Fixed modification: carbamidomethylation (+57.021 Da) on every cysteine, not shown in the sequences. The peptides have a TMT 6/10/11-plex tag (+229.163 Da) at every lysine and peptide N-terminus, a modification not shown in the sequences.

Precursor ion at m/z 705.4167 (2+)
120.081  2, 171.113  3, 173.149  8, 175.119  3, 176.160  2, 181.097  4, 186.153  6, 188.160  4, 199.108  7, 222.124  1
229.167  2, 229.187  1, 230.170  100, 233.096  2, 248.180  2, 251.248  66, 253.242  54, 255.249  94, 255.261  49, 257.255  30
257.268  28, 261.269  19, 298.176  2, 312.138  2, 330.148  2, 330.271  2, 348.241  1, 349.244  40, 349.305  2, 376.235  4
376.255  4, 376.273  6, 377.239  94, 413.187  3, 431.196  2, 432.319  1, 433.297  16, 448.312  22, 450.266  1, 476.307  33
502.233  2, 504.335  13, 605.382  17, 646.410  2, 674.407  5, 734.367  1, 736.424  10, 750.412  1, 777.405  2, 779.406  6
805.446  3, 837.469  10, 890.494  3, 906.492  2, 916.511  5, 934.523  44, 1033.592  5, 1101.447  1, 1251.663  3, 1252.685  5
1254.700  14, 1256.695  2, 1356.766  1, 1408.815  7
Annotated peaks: y1 +K (376.273) | y2 +G (433.297) | y3 +A (504.335) | y4 +T (605.382) | y5 +M (736.424) | y6 +T (837.469) | y7 +P (934.523) | y8 +V (1033.592) | b1 +F (377.239) | b2 +V (476.307) | b4 +PT (674.407) | b5 +M (805.446) | b6 +T (906.492) | y7-H2O (916.511) | a1 (349.244) | a2 (448.312) | a4 (646.410) | int VPT (298.176) | int PTM-H2O (312.138) | int PTM (330.148) | int PTMT (431.196) | int PTMTA (502.233) | immonium F (120.081) | intact tag (230.170)
Rank 1: FVPTMTAGK
Estimated confidence: 99%
Modified residues: only the fixed ones; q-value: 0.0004; Stretches of unproven order: none

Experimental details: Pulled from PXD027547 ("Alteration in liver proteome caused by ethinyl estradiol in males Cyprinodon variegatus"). The sample was taken from Cyprinodon variegatus. Digest: trypsin. Data acquired on LTQ Orbitrap Elite.